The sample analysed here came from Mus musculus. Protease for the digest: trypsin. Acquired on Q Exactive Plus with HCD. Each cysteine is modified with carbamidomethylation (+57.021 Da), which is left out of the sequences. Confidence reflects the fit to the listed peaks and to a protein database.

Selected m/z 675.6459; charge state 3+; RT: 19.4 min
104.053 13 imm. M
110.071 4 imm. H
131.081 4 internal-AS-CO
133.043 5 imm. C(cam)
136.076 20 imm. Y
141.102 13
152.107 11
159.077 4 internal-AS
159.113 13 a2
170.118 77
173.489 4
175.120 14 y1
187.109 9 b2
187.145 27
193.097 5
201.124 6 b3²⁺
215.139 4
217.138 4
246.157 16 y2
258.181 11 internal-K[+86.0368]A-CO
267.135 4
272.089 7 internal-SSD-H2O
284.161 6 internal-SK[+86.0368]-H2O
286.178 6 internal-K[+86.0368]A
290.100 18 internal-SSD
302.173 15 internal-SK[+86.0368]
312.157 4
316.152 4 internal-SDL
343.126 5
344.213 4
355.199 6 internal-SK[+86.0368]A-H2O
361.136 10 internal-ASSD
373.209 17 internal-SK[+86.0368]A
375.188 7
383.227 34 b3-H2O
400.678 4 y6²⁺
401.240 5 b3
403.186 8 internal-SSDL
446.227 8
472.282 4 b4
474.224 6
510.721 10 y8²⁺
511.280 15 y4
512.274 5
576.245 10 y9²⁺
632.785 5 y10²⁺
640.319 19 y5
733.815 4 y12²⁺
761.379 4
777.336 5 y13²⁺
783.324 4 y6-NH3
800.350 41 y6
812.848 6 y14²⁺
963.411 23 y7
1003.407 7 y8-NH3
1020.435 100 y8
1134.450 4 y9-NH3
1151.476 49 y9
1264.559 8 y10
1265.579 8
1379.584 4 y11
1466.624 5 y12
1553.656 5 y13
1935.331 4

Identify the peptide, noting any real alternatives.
{"VSK[+86.0368]ASSDLMGYCEQHAR": "fairly confident"}

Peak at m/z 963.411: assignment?
Peak at m/z 963.411, assigned y7: the last 7 residues (YCEQHAR), charge 1+.

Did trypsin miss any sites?
Missed cleavages: none.

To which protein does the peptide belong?
Guanine nucleotide-binding protein G(I)/G(S)/G(O) subunit gamma-7 (Gng7, Q61016), residues 28 to 44.

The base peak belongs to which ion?
The ion at m/z 1020.435 is y8, corresponding to the last 8 residues (GYCEQHAR), charge 1+.